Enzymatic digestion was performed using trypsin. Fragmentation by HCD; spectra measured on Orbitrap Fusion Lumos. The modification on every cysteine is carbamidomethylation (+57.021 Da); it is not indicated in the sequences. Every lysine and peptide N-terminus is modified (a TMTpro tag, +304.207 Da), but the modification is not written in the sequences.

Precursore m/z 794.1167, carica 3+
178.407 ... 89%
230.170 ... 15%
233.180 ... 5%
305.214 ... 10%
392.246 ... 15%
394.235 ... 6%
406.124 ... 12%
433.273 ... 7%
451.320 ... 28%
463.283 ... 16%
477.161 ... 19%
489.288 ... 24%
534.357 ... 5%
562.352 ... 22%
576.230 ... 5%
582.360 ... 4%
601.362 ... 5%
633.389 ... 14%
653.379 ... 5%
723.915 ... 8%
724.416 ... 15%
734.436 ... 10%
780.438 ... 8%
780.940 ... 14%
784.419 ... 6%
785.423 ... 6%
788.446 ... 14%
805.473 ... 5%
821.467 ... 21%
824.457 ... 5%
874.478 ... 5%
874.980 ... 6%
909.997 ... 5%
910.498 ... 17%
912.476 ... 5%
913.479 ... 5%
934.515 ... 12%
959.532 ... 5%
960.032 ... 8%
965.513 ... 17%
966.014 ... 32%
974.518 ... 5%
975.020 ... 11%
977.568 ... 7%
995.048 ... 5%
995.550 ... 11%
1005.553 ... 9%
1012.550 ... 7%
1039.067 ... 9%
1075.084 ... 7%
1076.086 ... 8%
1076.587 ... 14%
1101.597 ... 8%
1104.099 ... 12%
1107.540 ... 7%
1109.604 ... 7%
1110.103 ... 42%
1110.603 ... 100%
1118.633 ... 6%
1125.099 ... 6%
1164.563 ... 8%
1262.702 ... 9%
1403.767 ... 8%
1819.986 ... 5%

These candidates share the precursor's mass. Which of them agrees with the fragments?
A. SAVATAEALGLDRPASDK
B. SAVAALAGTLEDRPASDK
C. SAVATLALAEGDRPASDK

Candidate A: SAVATAEALGLDRPASDK. b and y ions matched to peaks: 24 for A, 17 for B and 18 for C.

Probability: 0.99
Fragment matches: 451.320 [y1 +K] | 653.379 [y3 +SD] | 724.416 [y4 +A] | 821.467 [y5 +P] | 977.568 [y6 +R] | 489.288 [y6²⁺] | 1262.702 [y9 +GLD] | 723.915 [y11²⁺ +AL] | 874.478 [y14²⁺ +TAE] | 909.997 [y15²⁺ +A] | 959.532 [y16²⁺ +V] | 995.048 [y17²⁺ +A] | 392.246 [b1 +S] | 463.283 [b2 +A] | 562.352 [b3 +V] | 633.389 [b4 +A] | 734.436 [b5 +T] | 805.473 [b6 +A] | 934.515 [b7 +E] | 1005.553 [b8 +A] | 1118.633 [b9 +L] | 1403.767 [b12 +GLD] | 780.438 [b13²⁺ +R] | 965.513 [b17²⁺] | 534.357 [a3] | 305.214 [cleaved tag] | 780.940 [b13²⁺ 13C] | 874.980 [y14²⁺ 13C] | 960.032 [y16²⁺ 13C] | 966.014 [b17²⁺ 13C]